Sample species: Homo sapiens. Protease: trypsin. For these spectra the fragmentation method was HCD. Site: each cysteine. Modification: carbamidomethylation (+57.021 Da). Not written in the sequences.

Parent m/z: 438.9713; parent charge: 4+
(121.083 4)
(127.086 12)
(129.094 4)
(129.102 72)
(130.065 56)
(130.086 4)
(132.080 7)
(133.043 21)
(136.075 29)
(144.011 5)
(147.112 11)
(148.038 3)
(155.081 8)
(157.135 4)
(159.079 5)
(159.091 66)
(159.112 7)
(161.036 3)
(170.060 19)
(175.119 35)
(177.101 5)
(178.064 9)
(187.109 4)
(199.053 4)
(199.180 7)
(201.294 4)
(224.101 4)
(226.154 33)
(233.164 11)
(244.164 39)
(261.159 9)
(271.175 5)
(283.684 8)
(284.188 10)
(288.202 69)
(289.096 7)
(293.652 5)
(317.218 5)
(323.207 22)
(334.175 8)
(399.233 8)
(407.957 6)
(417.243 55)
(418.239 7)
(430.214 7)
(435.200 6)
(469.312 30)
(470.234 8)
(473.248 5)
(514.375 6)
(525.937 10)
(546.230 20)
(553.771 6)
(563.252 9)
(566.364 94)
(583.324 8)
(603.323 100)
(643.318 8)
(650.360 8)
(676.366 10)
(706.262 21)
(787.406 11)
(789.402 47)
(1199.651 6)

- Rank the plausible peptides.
  1. CQYRDLKWWELR	confident

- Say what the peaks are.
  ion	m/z
y4+	603.323
y2+	288.202
W immonium	159.091
y3+	417.243
y5+	789.402
y1+	175.119
Y immonium	136.075
b5-NH3+	706.262
a1+	133.043
internal QYRD	563.252
y3-H2O+	399.233
b2+	289.096
internal YRD	435.200
y4-NH3++	293.652
y2-NH3+	271.175

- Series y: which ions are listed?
  y1, y2, y3, y4 and y5.

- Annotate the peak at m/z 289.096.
  The ion b2+ accounts for m/z 289.096: the first 2 residues (CQ), charge 1+.

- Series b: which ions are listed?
  b2.

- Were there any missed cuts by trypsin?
  After R4 and K7; 2 in total.